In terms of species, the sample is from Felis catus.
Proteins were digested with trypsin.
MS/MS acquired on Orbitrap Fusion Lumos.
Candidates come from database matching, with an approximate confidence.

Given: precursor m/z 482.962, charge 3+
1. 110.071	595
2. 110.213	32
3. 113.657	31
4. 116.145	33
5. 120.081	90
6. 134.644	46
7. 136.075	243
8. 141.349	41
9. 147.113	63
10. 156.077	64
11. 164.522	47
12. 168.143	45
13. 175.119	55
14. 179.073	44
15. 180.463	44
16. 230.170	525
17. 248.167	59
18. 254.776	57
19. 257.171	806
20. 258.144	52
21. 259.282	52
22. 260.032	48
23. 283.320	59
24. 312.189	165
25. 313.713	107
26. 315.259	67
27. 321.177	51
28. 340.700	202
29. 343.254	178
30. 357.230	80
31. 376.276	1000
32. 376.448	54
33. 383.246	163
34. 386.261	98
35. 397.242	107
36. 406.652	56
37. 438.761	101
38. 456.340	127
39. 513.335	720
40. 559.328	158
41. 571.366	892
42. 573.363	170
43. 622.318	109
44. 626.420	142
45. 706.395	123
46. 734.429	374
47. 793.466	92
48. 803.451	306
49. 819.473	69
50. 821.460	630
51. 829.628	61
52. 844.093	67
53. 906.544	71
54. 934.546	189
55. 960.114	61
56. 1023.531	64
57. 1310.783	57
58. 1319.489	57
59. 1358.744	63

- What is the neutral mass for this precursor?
  Neutral mass = 3 × (m/z − 1.00728) = 1445.864 Da.

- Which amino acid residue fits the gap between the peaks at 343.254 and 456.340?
  Observed difference: 113.086. Matching residue: leucine or isoleucine (L/I). Residue mass: 113.084.

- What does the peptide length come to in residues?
  8 residues long.

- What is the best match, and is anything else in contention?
  - [TMT6plex]-LLDYSLHK[TMT6plex] (confidence 99%)

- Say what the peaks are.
  110.071 = imm H | 136.075 = imm Y | 230.170 = intact tag | 257.171 = y2^2 | 313.713 = y3^2 | 315.259 = a1 | 343.254 = b1 | 357.230 = y4^2 | 376.276 = y1 | 438.761 = y5^2 | 456.340 = b2 | 513.335 = y2 | 571.366 = b3 | 626.420 = y3 | 734.429 = b4 | 793.466 = a5 | 803.451 = b5-H2O | 821.460 = b5 | 906.544 = a6 | 934.546 = b6

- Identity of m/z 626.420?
  The ion at m/z 626.420 is y3, corresponding to the last 3 residues (LHK), charge 1+.

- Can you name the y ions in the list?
  y1, y2, y3, y4 and y5.

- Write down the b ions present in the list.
  b1, b2, b3, b4, b5 and b6.

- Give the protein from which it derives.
  Protein canopy homolog 3 (CNPY3, A0ABI8AFZ5), residues 111 to 118.